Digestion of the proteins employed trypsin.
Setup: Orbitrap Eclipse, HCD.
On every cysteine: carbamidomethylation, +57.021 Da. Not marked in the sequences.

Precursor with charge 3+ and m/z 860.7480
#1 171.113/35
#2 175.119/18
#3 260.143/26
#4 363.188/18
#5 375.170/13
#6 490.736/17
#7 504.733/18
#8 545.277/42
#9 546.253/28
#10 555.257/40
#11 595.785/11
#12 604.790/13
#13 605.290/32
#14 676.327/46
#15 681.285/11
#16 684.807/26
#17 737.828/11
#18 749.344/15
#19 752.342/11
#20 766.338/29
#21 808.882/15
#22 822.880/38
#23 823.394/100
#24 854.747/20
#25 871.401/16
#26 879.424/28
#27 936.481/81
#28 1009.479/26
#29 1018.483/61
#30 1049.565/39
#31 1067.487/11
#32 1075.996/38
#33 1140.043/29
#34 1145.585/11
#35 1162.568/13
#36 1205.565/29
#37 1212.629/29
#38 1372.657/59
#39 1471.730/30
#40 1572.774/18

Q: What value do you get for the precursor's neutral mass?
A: The calculation (m/z − 1.00728) × 3 returns 2579.222 Da.

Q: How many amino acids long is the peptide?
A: 22 residues long.

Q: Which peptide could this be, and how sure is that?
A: AVMKDPNDHTVCYLLFANQSEK
ID confidence: 99%

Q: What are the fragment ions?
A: b2 (171.11); MK internal (260.14); y3 (363.19); MKD internal (375.17); b9²⁺ (504.73); b5 (545.28); b10-H2O²⁺ (546.25); b10²⁺ (555.26); b11-H2O²⁺ (595.79); b11²⁺ (604.79); y5 (605.29); y6 (676.33); b12²⁺ (684.81); b13²⁺ (766.34); b14²⁺ (822.88); y7 (823.39); precursor-H2O³⁺ (854.75); b8 (871.40); b15²⁺ (879.42); y8 (936.48); y17-H2O²⁺ (1009.48); y17²⁺ (1018.48); y9 (1049.57); y18-NH3²⁺ (1067.49); y18²⁺ (1076.00); y19²⁺ (1140.04); y20²⁺ (1205.57); y10 (1212.63); y11 (1372.66); y12 (1471.73); y13 (1572.77)

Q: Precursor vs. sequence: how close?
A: Since the calculated m/z is 860.7456, the error works out to +2.8 ppm.